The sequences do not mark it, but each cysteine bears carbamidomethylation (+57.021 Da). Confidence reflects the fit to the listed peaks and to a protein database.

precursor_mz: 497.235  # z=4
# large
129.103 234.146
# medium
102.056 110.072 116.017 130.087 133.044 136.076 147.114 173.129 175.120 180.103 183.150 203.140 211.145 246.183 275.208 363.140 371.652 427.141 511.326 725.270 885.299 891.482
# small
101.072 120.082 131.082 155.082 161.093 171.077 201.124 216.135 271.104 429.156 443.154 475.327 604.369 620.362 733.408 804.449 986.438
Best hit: CEHPNSCPLSAEESIKK
Confidence in the match: confident
Not ruled out: none
Molecular formula: C81H132N24O30S2
Monoisotopic mass: 1984.8983 Da
Cleavages seen: 10 of 16
From protein: Integrin beta-like protein 1 (ITGBL1, A0A9L0SZM1)
Organism: Equus caballus
Observed mass: 1984.911 Da
Peak labels: 147.114 [y1]; 275.208 [y2]; 475.327 [y4]; 604.369 [y5]; 733.408 [y6]; 804.449 [y7]; 891.482 [y8]; 427.141 [b3]; 725.270 [b6]; 363.140 [b6(2+)]; 885.299 [b7]; 443.154 [b7(2+)]; 129.103 [y1-H2O]; 130.087 [y1-NH3]; 133.044 [a1]; 102.056 [E immonium]; 110.072 [H immonium]

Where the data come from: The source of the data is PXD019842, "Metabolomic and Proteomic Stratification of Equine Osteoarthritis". In terms of species, the sample is from Equus caballus. Sample conditions: material: synovial fluid; extract: ProteoMiner depleted. enzyme=trypsin. For these measurements the instrument was Q Exactive.